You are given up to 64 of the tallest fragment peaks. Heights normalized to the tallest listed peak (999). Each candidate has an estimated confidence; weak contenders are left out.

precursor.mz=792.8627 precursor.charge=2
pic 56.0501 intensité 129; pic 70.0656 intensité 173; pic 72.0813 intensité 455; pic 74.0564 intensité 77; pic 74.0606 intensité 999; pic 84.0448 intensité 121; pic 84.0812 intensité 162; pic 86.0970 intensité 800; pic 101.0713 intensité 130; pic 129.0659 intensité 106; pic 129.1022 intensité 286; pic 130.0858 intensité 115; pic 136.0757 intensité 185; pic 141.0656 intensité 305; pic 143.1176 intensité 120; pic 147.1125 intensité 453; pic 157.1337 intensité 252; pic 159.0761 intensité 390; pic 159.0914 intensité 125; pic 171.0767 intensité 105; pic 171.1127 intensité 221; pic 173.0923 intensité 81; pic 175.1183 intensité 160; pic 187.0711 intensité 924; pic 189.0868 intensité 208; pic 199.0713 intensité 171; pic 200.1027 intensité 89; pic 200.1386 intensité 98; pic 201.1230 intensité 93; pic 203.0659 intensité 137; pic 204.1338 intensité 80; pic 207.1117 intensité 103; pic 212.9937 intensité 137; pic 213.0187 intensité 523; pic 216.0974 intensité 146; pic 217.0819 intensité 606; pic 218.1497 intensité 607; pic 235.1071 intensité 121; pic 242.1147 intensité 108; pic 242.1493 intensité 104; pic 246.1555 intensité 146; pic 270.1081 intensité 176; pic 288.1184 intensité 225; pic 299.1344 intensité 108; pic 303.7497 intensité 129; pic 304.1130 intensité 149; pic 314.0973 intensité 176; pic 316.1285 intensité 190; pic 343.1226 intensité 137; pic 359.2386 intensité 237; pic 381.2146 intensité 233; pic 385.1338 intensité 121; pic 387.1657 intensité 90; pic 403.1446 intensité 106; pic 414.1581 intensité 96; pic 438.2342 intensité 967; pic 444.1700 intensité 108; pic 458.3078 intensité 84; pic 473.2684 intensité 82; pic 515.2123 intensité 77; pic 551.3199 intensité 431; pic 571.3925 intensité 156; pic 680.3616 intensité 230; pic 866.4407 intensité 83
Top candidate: ADTDSGTAWEIGYAK
Reliability: 99%
Monoisotopic mass: 1583.7104 Da; Precursor mass error: +0.3 ppm; Intensity explained: 66%; Cleavages seen: 10 of 14; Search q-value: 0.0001; Measured neutral mass: 1583.711 Da; Stretches of unproven order: A1-D2, S5-A8
Fragment matches: 74.0606 imm. T; 84.0448 imm. E-H2O; 84.0812 imm. K-NH3; 86.0970 imm. L/I; 129.1022 y1-H2O; 130.0858 y1-NH3; 136.0757 imm. Y; 147.1125 y1; 159.0761 a2; 159.0914 imm. W; 173.0923 internal TA; 187.0711 b2; 189.0868 internal DT-CO; 199.0713 internal DT-H2O; 200.1386 y2-H2O; 201.1230 y2-NH3; 203.0659 internal DS; 207.1117 internal YA-CO; 217.0819 internal DT; 218.1497 y2; 235.1071 internal YA; 270.1081 b3-H2O; 288.1184 b3; 304.1130 internal TDS; 316.1285 internal WE; 381.2146 y3; 385.1338 b4-H2O; 387.1657 internal AWE; 403.1446 b4; 438.2342 y4; 551.3199 y5; 680.3616 y6; 866.4407 y7
Likely interfering peptide: VAATTTPAM(+15.99)AQSEEQNGVLVIAR [z=3] - 171.1127 b2; 175.1183 y1; 242.1493 b3; 246.1555 y2; 359.2386 y3; 458.3078 y4; 571.3925 y5

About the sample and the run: Species sampled: Fructobacillus tropaeoli. Recorded for this sample: strain: CRL 2034; material: cell-free extract; medium: MRSf; time: 24 h growth; extract: size-exclusion chromatography selenium peak fraction, trypsin digest. Digestion: trypsin. Fragment spectra were generated by HCD and measured on Q Exactive HF.